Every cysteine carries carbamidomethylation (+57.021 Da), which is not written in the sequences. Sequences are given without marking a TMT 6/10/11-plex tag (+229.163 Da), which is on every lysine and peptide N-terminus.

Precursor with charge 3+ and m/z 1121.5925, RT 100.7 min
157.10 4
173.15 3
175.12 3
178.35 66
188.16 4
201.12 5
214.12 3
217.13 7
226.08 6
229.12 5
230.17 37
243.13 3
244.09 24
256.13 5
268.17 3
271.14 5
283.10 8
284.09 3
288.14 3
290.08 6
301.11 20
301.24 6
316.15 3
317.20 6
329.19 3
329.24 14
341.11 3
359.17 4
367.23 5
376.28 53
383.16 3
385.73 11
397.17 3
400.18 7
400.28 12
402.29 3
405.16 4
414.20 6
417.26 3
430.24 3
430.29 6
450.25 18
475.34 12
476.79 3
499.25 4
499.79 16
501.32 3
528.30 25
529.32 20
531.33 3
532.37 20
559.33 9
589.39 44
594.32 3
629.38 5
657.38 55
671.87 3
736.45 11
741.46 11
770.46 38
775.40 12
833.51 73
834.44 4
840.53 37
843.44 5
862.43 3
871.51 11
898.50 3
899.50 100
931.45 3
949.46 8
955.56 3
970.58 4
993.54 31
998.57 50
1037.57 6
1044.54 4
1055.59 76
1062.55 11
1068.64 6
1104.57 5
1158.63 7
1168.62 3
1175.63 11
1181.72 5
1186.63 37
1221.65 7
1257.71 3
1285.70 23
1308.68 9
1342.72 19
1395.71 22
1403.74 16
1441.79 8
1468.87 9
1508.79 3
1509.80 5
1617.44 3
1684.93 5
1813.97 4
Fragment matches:
  376.28 y1
  475.34 y2
  532.37 y3
  589.39 y4
  736.45 y5
  833.51 y6
  417.26 y6^2+
  993.54 y7
  1221.65 y9
  1308.68 y10
  1395.71 y11
  1508.79 y12
  329.24 b1
  400.28 b2
  529.32 b3
  657.38 b4
  770.46 b5
  899.50 b6
  998.57 b7
  1055.59 b8
  1186.63 b9
  1285.70 b10
  1342.72 b11
  1441.79 b12
  1104.57 y8-18
  1037.57 b8-18
  1168.62 b9-18
  301.24 a1
  501.32 a3
  629.38 a4
  871.51 a6
  970.58 a7
  1158.63 a9
  1257.71 a10
  157.10 int(VG)
  201.12 int(IS)
  214.12 int(VN)
  226.08 int(NE-18)
  229.12 int(EV)
  243.13 int(LE)
  244.09 int(NE)
  271.14 int(GVN)
  283.10 int(NEG-18)
  288.14 int(VGM)
  290.08 int(EC)
  301.11 int(NEG)
  316.15 int(SVE)
  359.17 int(PFGG)
  400.18 int(GVNE)
  405.16 int(CPF)
  414.20 int(NEGL)
  230.17 cleaved tag
  1509.80 y12 iso1
First choice: VAEQLEVGMVGVNEGLISSVECPFGGVK [almost certain, 99%]
Error: -3.3 ppm
Intensity explained: 71%
Bonds covered: 23 of 27
Neutral mass: 3361.756 Da

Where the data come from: The study covers Homo sapiens and Mus musculus. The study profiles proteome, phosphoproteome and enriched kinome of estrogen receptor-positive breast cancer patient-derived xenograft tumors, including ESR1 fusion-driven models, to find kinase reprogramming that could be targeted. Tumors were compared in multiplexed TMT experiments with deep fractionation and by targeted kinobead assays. Conditions of this sample: material: patient-derived xenograft tumor; clinical group: ER-positive breast cancer; fraction: 05. The digestion used trypsin. For these measurements the instrument was LTQ Orbitrap and fragmentation was done by HCD.